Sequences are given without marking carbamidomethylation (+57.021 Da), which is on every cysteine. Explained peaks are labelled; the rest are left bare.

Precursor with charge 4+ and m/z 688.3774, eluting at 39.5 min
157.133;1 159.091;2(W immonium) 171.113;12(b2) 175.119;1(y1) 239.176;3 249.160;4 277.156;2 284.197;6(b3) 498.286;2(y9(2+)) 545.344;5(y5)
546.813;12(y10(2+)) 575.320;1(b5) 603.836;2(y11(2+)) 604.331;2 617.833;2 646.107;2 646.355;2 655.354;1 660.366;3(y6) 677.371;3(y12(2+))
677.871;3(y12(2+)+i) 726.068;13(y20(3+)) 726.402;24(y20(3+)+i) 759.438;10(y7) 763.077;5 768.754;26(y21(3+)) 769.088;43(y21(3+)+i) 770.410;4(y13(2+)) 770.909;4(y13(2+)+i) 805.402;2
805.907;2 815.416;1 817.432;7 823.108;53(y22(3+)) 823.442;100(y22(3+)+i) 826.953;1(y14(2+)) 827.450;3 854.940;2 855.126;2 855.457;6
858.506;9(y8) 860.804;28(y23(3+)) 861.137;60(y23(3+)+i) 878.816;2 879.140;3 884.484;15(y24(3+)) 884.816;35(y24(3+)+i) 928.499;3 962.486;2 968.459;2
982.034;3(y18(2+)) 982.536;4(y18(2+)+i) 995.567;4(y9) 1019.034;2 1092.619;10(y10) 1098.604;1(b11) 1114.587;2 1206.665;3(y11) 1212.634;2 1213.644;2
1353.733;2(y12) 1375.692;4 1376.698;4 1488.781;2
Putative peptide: VAIYQGRPGGVLWFNPHVVDLTGVR
Confidence: 0.99
Competing matches: none in contention
Calculated monoisotopic mass: 2749.4816 Da
Mass error: -0.4 ppm
Intensity explained: 87%
Protein's organism: Ferrimicrobium acidiphilum

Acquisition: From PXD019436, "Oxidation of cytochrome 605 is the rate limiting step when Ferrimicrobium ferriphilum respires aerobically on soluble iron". The sample comes from Ferrimicrobium acidiphilum DSM 19497. Experimental condition: strain: DSM 19497; material: cells. Peptides were produced with trypsin as the protease. Spectra from Orbitrap Fusion, fragmentation method HCD.